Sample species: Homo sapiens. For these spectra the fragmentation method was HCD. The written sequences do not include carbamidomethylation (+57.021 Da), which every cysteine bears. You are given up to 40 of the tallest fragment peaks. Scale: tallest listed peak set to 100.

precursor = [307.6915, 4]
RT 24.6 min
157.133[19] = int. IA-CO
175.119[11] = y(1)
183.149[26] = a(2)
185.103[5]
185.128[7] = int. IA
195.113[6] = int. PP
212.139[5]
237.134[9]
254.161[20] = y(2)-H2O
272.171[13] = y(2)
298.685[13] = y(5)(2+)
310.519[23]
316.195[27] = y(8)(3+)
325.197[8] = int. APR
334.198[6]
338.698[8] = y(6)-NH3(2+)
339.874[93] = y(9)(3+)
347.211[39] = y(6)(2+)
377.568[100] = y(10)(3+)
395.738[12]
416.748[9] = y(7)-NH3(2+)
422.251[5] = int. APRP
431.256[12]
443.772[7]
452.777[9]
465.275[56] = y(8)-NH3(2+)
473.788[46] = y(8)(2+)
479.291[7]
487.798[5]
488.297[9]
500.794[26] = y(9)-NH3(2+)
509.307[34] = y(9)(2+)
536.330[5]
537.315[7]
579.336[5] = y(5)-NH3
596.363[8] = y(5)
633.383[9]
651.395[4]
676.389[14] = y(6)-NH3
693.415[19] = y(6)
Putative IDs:
- PIAPRPPARPR - secure
Modifications: none | Chemical formula: C55H94N20O12 | Monoisotopic mass: 1226.7360 Da | Precursor error: +0.7 ppm | Share of listed intensity explained: 82% | Bond coverage: 7 of 10 | Protein match: Phosphatidylinositol polyphosphate 5-phosphatase type IV (INPP5E, Q9NRR6) | Organism: Homo sapiens | Neutral mass: 1226.737 Da